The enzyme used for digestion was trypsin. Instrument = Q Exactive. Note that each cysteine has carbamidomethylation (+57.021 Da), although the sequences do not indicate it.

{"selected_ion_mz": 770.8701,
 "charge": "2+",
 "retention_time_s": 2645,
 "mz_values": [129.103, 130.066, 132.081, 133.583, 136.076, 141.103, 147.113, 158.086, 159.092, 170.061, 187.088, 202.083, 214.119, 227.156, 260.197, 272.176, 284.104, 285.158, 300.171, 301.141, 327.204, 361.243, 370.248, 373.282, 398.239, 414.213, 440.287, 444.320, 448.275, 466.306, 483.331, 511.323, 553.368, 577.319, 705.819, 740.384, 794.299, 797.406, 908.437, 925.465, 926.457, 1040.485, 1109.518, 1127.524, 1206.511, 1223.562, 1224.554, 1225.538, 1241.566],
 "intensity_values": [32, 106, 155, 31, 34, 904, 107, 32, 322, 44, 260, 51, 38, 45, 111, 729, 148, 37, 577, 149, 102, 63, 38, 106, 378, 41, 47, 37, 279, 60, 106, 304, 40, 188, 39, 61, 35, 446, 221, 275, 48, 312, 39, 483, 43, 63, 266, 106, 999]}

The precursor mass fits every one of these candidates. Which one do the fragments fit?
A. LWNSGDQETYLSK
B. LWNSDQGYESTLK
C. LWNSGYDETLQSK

Best fit: B

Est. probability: 0.99
Assigned peaks:
- y1-H2O, 129.10
- Imm-Y, 136.08
- y1, 147.11
- Imm-W, 159.09
- int. NS, 202.08
- y2, 260.20
- a2, 272.18
- b2, 300.17
- y3, 361.24
- b3, 414.21
- y4, 448.28
- y5, 577.32
- y12-NH3++, 705.82
- y6, 740.38
- y7, 797.41
- y8-NH3, 908.44
- y8, 925.47
- y9, 1040.49
- y10-H2O, 1109.52
- y10, 1127.52
- y11-H2O, 1223.56
- y11, 1241.57